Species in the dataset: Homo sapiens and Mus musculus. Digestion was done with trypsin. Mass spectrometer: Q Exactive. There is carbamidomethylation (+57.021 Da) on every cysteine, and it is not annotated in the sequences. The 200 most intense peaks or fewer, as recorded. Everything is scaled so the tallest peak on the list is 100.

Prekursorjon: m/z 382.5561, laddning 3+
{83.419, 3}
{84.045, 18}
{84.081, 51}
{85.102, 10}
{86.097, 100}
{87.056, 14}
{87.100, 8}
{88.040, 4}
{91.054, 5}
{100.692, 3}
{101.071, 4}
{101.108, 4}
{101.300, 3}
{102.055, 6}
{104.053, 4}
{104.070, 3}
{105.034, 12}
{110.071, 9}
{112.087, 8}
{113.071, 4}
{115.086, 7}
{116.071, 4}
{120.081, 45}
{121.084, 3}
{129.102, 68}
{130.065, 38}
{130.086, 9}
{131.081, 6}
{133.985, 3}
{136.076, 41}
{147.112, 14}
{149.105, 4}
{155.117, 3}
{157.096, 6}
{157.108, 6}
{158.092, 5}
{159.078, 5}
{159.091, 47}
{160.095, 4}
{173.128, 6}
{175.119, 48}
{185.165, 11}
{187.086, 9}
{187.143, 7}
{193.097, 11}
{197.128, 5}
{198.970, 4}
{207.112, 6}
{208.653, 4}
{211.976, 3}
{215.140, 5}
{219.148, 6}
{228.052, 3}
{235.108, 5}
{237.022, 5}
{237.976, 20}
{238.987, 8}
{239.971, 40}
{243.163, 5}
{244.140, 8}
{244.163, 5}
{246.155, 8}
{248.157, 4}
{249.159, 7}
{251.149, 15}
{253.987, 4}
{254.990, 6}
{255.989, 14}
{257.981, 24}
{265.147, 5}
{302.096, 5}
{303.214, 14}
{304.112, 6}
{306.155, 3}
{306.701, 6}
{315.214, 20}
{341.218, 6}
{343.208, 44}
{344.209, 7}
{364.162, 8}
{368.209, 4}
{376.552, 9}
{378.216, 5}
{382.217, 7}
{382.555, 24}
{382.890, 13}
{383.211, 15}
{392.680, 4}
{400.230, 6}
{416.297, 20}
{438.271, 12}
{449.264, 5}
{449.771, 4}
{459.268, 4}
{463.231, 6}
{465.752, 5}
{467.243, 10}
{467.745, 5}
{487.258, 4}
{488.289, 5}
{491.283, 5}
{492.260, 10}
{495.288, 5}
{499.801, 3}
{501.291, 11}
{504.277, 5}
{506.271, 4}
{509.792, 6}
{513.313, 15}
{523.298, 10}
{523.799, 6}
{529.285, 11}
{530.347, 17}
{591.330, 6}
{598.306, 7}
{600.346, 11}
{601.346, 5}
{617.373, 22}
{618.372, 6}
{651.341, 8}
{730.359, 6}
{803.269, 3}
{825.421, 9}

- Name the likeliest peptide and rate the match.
  RSVWSNLKR
Match confidence: confident, 99%

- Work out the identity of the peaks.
  imm L/I at 86.097; imm K-NH3 at 84.081; y1+ at 175.119; imm W at 159.091; b3+ at 343.208; prec+++ at 382.555; y5+ at 617.373; y3+ at 416.297; a3+ at 315.214; y4+ at 530.347; y4-NH3+ at 513.313; y2+ at 303.214; imm N at 87.056; prec+++ isotope at 382.890; b4+ at 529.285; a4+ at 501.291; y5-NH3+ at 600.346; prec-H2O+++ at 376.552; b2+ at 244.140; imm R-NH3 at 112.087; imm L/I isotope at 87.100; b3+ isotope at 344.209; b5-H2O+ at 598.306; b6+ at 730.359; y1-H2O+ at 157.108; y5+ isotope at 618.372; y5-NH3+ isotope at 601.346; b4++ at 265.147; y1-NH3+ at 158.092; y3++ at 208.653; imm K at 101.108; imm W isotope at 160.095

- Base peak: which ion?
  The signal at m/z 86.097 is annotated imm L/I: the immonium ion of leucine or isoleucine.